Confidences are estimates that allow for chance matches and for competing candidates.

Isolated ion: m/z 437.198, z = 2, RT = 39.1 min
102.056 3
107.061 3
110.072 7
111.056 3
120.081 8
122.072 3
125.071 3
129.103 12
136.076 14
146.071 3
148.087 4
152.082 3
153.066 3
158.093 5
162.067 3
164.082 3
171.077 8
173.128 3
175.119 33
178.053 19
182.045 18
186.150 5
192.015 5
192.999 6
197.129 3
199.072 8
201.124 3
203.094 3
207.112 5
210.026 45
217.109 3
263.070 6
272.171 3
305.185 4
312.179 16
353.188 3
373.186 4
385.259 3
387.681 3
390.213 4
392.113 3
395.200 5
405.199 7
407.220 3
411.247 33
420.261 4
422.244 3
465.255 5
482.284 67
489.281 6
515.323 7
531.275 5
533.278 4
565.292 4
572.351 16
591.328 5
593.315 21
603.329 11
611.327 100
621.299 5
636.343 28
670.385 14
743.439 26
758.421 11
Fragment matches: 102.056 -> imm(E) | 110.072 -> imm(H) | 158.093 -> y1-17 | 175.119 -> y1 | 199.072 -> b2-64 | 263.070 -> b2 | 312.179 -> y2 | 392.113 -> b3 | 405.199 -> precursor-64^2 | 411.247 -> y3 | 465.255 -> y4-17 | 482.284 -> y4 | 593.315 -> y5-18 | 611.327 -> y5
Candidates, best first:
1. DM[Oxidation]EAVHR (99%)
Monoisotopic mass: 872.3811 Da
Share of listed intensity explained: 46%
Backbone bonds with an ion: 5 of 6
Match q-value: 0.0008
Protein: Glycoside hydrolase (CHLRE_03g171050v5, A0A2K3DX29)
Residues: 108-114
Protein's organism: Chlamydomonas reinhardtii
Observed mass: 872.381 Da
Peptide ends: one end was not made by the enzyme

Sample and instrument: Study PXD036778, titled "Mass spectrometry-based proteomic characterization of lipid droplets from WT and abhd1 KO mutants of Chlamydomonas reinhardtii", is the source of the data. The material is from Chlamydomonas reinhardtii. The protease used was trypsin. Spectra from Q Exactive HF.